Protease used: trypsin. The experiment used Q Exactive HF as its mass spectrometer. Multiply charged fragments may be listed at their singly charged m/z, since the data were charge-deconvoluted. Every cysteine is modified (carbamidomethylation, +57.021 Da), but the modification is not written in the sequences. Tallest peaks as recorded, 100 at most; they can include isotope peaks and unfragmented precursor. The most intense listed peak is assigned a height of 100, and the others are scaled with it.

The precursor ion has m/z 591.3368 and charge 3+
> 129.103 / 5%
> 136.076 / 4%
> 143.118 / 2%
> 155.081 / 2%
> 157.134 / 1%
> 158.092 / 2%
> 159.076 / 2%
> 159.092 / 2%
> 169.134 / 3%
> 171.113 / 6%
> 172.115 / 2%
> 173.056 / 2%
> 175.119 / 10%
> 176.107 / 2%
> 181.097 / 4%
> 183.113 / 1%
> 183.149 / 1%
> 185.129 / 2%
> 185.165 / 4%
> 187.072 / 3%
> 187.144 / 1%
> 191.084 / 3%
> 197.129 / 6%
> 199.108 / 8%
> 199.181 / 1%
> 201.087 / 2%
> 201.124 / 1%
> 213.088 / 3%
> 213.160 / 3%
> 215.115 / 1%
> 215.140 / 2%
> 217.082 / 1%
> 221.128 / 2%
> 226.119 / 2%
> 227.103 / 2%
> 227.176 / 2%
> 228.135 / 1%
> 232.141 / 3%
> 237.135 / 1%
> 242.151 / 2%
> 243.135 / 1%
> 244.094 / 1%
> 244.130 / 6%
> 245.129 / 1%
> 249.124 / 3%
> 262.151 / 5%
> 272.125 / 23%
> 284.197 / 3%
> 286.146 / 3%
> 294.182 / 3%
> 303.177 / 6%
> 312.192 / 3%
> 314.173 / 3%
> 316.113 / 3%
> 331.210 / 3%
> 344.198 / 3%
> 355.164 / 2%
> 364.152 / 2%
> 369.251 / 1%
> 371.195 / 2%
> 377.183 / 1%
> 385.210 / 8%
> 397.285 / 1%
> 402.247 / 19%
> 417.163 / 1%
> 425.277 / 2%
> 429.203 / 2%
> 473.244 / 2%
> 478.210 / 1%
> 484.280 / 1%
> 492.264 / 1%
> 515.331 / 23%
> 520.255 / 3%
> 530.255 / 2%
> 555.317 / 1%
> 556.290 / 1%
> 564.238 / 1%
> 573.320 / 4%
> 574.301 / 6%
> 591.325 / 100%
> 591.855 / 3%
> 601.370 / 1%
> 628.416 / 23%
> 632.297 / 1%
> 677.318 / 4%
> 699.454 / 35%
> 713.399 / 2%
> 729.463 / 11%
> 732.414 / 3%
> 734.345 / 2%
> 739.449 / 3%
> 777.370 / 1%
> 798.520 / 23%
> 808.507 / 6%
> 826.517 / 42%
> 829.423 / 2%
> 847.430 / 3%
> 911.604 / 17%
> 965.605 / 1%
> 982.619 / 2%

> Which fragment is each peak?
175.119,y1
232.141,y2
303.177,y3
402.247,y4
515.331,y5
628.416,y6
729.463,y7
826.517,y8
249.124,b2
364.152,b3
564.238,b5
677.318,b6
847.430,b8
158.092,y1-NH3
215.115,y2-NH3
808.507,y8-H2O
221.128,a2
228.135,internal VAG
284.197,internal LLG
294.182,internal PTI-H2O
312.192,internal PTI
314.173,internal AEL
316.113,internal DAE
397.285,internal ILVA
417.163,internal TDAE
425.277,internal PTIL
429.203,internal DAEL

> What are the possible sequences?
FTDAELLGVPTILVAGR
Confidence: confident

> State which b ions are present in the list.
b2, b3, b5, b6 and b8.

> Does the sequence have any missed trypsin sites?
The peptide contains none.

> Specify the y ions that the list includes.
y1, y2, y3, y4, y5, y6, y7 and y8.

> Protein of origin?
Proline--tRNA ligase (proS1, A0ABY3YXE9), residues 519 to 535.